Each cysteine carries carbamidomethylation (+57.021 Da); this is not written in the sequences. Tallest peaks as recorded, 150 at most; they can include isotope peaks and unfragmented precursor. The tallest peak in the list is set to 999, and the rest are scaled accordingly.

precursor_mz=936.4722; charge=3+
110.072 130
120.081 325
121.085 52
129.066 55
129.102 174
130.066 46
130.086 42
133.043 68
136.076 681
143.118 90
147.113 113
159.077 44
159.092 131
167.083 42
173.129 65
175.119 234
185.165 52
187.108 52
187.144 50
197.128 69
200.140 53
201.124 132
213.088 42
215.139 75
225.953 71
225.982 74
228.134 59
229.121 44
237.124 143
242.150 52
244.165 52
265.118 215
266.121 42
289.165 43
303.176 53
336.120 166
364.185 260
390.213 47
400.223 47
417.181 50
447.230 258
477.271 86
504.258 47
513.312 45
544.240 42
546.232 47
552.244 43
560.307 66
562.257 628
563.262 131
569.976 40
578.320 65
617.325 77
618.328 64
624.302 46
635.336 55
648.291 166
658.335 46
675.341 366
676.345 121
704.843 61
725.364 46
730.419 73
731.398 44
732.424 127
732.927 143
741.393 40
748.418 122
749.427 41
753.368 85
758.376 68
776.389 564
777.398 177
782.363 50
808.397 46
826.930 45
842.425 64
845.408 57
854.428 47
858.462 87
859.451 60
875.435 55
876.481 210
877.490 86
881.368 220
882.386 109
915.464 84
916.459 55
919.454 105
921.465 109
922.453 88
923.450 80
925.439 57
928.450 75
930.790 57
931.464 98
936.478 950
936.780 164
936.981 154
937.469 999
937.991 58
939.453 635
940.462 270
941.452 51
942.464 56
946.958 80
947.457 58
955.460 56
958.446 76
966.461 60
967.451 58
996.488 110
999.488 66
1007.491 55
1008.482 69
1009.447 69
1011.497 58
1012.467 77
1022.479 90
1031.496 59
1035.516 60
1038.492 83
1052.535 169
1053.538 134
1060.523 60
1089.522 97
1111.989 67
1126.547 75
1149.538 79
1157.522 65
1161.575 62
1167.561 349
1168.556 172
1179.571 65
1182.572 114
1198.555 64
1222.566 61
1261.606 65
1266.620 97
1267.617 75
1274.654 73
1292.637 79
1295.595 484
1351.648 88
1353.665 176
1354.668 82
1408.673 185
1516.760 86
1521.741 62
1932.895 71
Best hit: TYVLTGLQPSTMYSVDIYTLNGNTR (90%)
Modified residues: none | Elemental formula: C124H195N31O41S | Monoisotopic mass: 2806.3847 Da | Precursor error: +3.6 ppm | Intensity explained: 20% | Bond coverage: 12 of 24 | Observed mass: 2806.395 Da | Residues whose order the peaks leave open: P9-M12, Y13-N21, N23-T24
Fragment ions: 136.076 Imm-Y, 175.119 y1, 237.124 a2, 265.118 b2, 266.121 b2 isotope, 364.185 b3, 390.213 y3, 417.181 internal-PSTM, 447.230 y4, 477.271 b4, 544.240 y5-NH3, 560.307 b5-H2O, 578.320 b5, 617.325 b6-H2O, 618.328 b6-H2O isotope, 635.336 b6, 730.419 b7-H2O, 748.418 b7, 749.427 b7 isotope, 758.376 y13²⁺, 858.462 b8-H2O, 859.451 b8-NH3, 876.481 b8, 877.490 b8 isotope, 930.790 prec-NH3³⁺, 966.461 y17²⁺, 1149.538 y10-NH3, 1274.654 b12-H2O, 1292.637 b12, 1353.665 y24²⁺

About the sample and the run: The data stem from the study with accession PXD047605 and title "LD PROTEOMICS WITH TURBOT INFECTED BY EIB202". Taxonomy: Scophthalmus maximus. Sample details: material: liver lipid droplets; time: 48 hours post-injection; treatment: PBS injection (control). Proteolysis: trypsin. Precursors were fragmented using HCD; instrument: Q Exactive HF.